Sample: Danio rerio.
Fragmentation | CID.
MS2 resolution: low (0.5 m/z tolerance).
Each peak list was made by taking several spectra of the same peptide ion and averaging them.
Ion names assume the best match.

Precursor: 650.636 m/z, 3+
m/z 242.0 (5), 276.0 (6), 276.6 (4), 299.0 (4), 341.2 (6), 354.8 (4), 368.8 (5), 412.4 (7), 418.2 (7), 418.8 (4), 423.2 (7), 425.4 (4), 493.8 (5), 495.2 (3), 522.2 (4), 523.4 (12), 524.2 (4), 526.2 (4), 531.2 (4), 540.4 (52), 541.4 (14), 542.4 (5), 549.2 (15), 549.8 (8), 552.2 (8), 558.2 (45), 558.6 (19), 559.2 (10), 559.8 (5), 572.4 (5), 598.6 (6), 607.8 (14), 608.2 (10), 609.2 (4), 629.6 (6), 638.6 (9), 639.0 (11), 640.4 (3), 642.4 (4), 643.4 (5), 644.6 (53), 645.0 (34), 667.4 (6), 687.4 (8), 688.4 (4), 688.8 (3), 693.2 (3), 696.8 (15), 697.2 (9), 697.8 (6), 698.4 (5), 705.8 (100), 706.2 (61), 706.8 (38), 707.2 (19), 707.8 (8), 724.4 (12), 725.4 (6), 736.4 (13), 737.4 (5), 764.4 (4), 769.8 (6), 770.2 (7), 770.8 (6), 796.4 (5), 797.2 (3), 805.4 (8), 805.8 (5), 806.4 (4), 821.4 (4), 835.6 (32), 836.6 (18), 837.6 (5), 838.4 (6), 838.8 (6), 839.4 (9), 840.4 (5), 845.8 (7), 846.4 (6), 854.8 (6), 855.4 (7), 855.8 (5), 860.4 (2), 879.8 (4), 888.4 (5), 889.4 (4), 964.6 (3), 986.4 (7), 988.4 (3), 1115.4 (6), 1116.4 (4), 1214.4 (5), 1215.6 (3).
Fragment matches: 423.2: y3+ +M[Oxidation]TR, 552.2: y4+ +E, 667.4: y5+ +D, 724.4: y6+ +G, 839.4: y7+ +D, 986.4: y8+ +M[Oxidation], 493.8: y8++, 1115.4: y9+ +E, 558.2: y9++, 607.8: y10++ +V, 705.8: y12++ +PV, 805.4: y14++ +AQ, 341.2: b3+ +IQV, 412.4: b4+ +A, 540.4: b5+ +Q, 736.4: b7+ +PV, 835.6: b8+ +V, 964.6: b9+ +E, 642.4: b12++ +M[Oxidation]DG, 821.4: y7-H2O+, 549.2: y9-H2O++, 696.8: y12-H2O++, 523.4: b5-NH3+, 644.6: parent-H2O+++, 541.4: b5+ isotope, 725.4: y6+ isotope, 737.4: b7+ isotope, 836.6: b8+ isotope, 840.4: y7+ isotope, 1116.4: y9+ isotope
Peptide: IQVAQPVVEM[Oxidation]DGDEM[Oxidation]TR [confident, 99%]
Modified residues: oxidation on M10 and oxidation on M15
Elemental formula: C79H132N22O31S2
Theoretical neutral mass: 1948.8870 Da
Residues the ladder does not order: I1-V3, P6-V7, M15-R17